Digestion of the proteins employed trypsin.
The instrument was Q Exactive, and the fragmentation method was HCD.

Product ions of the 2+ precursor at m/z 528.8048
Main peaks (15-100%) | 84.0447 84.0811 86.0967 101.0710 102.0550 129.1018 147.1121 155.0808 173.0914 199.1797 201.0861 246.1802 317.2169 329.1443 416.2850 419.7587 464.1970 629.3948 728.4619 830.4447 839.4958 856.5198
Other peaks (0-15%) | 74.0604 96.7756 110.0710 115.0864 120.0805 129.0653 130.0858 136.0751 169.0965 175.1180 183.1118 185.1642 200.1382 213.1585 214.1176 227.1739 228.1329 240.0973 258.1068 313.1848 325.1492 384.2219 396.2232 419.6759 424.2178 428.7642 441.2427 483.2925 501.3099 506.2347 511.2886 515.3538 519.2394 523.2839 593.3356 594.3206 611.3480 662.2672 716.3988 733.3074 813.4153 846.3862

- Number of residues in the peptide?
  Number of residues: 10.

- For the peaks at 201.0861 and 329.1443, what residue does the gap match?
  Between the peaks lies a gap of 128.0582, matching glutamine (Q), for which the residue mass is 128.0586.

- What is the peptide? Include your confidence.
  AEQVNVVAVK
Conf.: almost certain, 99%
Also possible: none close

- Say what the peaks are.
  [(84.0447, "imm. E-H2O"), (84.0811, "imm. K-NH3"), (101.0710, "imm. Q"), (102.0550, "imm. E"), (129.1018, "y1-H2O"), (130.0858, "y1-NH3"), (147.1121, "y1"), (173.0914, "a2"), (200.1382, "int QV-CO"), (201.0861, "b2"), (214.1176, "int VN"), (228.1329, "int QV"), (240.0973, "int EQ-H2O"), (246.1802, "y2"), (258.1068, "int EQ"), (313.1848, "int VNV"), (317.2169, "y3"), (329.1443, "b3"), (384.2219, "int NVVA"), (416.2850, "y4"), (428.7642, "y8++"), (441.2427, "int QVNV"), (515.3538, "y5"), (629.3948, "y6"), (728.4619, "y7"), (839.4958, "y8-NH3"), (856.5198, "y8")]